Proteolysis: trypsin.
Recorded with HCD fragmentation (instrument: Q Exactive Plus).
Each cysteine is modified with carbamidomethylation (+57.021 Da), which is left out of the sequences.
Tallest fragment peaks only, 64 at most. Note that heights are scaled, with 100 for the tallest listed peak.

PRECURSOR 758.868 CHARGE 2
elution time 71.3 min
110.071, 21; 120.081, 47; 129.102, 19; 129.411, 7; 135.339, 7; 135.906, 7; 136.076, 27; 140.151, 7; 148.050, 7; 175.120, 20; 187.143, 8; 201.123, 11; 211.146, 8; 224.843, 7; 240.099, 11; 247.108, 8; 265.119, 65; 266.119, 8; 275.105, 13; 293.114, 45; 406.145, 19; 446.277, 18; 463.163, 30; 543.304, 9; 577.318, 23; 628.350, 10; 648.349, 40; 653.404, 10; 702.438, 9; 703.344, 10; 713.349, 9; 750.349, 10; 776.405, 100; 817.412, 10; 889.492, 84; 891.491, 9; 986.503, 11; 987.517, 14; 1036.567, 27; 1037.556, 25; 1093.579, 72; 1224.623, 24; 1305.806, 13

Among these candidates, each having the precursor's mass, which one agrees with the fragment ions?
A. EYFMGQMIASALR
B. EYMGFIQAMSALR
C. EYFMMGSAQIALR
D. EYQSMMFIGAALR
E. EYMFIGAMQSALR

B
A count of matched b and y ions gives 5 for A, 10 for B, 3 for C, 3 for D and 6 for E.

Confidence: 99%
Matched peaks:
immonium F	120.081
immonium Y	136.076
y1	175.120
a2	265.119
b2-H2O	275.105
b2	293.114
b3-H2O	406.145
y4	446.277
b4-H2O	463.163
y5	577.318
y6	648.349
precursor-NH3++	750.349
y7	776.405
y8	889.492
y9	1036.567
y10	1093.579
y11	1224.623